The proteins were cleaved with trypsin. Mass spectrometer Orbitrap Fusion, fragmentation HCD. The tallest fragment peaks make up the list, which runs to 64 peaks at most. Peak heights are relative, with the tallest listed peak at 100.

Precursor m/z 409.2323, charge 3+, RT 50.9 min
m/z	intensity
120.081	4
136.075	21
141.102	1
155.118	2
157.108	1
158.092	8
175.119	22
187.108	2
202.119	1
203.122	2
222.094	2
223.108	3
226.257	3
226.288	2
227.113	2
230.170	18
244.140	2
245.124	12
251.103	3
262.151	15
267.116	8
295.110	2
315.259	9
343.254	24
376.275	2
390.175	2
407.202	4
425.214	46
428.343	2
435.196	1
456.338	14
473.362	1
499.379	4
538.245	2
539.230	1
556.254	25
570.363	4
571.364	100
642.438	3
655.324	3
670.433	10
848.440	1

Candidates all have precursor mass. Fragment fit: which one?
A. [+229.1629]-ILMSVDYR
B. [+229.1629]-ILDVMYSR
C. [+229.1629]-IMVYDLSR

B. In terms of matched b and y ions, the counts are 3 for A, 9 for B and 3 for C.

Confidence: almost certain
Interpreted peaks: 175.12: y1 | 262.15: y2 | 425.21: y3 | 556.25: y4 | 655.32: y5 | 343.25: b1 | 456.34: b2 | 571.36: b3 | 670.43: b4 | 157.11: y1-H2O | 158.09: y1-NH3 | 244.14: y2-H2O | 245.12: y2-NH3 | 407.20: y3-H2O | 538.25: y4-H2O | 539.23: y4-NH3 | 315.26: a1 | 428.34: a2 | 642.44: a4 | 223.11: internal-YS-CO | 251.10: internal-YS | 267.12: internal-MY-CO | 295.11: internal-MY | 136.08: imm. Y | 230.17: whole tag